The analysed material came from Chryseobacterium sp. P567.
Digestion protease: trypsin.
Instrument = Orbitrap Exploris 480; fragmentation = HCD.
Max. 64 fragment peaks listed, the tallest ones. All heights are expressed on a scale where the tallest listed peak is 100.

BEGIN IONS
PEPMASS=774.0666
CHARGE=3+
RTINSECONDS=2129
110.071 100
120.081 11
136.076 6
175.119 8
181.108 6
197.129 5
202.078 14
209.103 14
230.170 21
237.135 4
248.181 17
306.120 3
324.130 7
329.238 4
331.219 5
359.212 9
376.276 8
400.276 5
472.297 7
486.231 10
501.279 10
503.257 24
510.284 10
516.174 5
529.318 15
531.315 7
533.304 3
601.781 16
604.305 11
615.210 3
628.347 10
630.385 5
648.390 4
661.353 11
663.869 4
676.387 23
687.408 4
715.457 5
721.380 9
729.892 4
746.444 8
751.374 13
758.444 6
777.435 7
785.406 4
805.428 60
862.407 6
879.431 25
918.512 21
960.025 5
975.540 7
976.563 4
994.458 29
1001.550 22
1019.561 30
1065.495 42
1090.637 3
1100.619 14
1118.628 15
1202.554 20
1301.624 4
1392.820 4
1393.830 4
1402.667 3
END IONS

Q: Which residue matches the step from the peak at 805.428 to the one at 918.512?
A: Between the peaks lies a gap of 113.084, matching leucine or isoleucine (L/I), for which the residue mass is 113.084.

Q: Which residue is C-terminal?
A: R = arginine.

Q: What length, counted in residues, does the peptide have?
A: Residue count: 19.

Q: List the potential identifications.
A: [TMT6plex]-ELGFEITVHADQFTPGSSR
Chance of being right: 99%

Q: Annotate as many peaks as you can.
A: 175.119 is y1 +R; 503.257 is y5; 604.305 is y6 +T; 751.374 is y7 +F; 879.431 is y8 +Q; 994.458 is y9 +D; 1065.495 is y10 +A; 1202.554 is y11 +H; 601.781 is y11^2+; 1301.624 is y12 +V; 1402.667 is y13 +T; 359.212 is b1 +[TMT6plex]-E; 472.297 is b2 +L; 529.318 is b3 +G; 676.387 is b4 +F; 805.428 is b5 +E; 918.512 is b6 +I; 1019.561 is b7 +T; 1118.628 is b8 +V; 628.347 is b9^2+ +H; 663.869 is b10^2+ +A; 721.380 is b11^2+ +D; 785.406 is b12^2+ +Q; 486.231 is y5-NH3; 862.407 is y8-NH3; 1001.550 is b7-H2O; 1100.619 is b8-H2O; 331.219 is a1; 648.390 is a4; 777.435 is a5; 1090.637 is a8; 181.108 is internal-HA-CO; 209.103 is internal-HA; 237.135 is internal-VH; 324.130 is internal-HAD; 110.071 is H immonium; 120.081 is F immonium; 230.170 is intact tag

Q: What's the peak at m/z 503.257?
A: m/z 503.257 is labelled y5, which refers to the last 5 residues (PGSSR), charge 1+.